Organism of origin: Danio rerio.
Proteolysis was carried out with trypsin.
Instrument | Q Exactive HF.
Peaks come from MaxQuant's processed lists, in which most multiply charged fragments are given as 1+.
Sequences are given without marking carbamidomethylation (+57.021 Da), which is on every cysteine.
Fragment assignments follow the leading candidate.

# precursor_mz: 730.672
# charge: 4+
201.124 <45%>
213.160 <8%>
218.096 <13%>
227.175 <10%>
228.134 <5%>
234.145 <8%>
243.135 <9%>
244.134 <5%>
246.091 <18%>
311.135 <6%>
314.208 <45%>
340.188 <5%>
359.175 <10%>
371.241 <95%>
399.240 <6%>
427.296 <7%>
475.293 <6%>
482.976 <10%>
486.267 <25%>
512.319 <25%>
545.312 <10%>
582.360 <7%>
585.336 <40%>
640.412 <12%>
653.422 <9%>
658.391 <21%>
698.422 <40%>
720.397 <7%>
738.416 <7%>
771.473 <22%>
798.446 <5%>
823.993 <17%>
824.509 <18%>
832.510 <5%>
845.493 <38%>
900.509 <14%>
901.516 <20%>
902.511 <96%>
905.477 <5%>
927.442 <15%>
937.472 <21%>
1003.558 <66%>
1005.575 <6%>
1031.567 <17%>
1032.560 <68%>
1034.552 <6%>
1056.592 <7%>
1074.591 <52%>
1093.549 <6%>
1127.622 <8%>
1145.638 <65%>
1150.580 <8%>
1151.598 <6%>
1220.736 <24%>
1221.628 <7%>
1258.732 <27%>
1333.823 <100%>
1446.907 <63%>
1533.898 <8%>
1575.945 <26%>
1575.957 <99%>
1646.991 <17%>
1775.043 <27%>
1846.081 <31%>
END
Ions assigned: 371.241: y3 | 486.267: y4 | 585.336: y5 | 698.422: y6 | 845.493: y7 | 902.511: y8 | 1003.558: y9 | 1074.591: y10 | 1145.638: y11 | 399.240: b3 | 512.319: b4 | 640.412: b5 | 582.360: b10(2+) | 1220.736: b11 | 1333.823: b12 | 1446.907: b13 | 482.976: b13(3+) | 1575.945: b14 | 1646.991: b15 | 823.993: b15(2+) | 1775.043: b16 | 1846.081: b17 | 1056.592: y10-18 | 1127.622: y11-18 | 213.160: internal IV | 227.175: internal IL | 243.135: internal EI | 340.188: internal PEI
Proposed peptides: {"REILKPEIAIGLLEAQAATGFIVDPVR": 0.99}
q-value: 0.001
Protein match: Plectin isoform X1 (plecb, A0A8M9PDC8)
Residues: 5092-5118
Species: Danio rerio
Order not shown by the fragments: R1-I3, P6-I10, P25-R27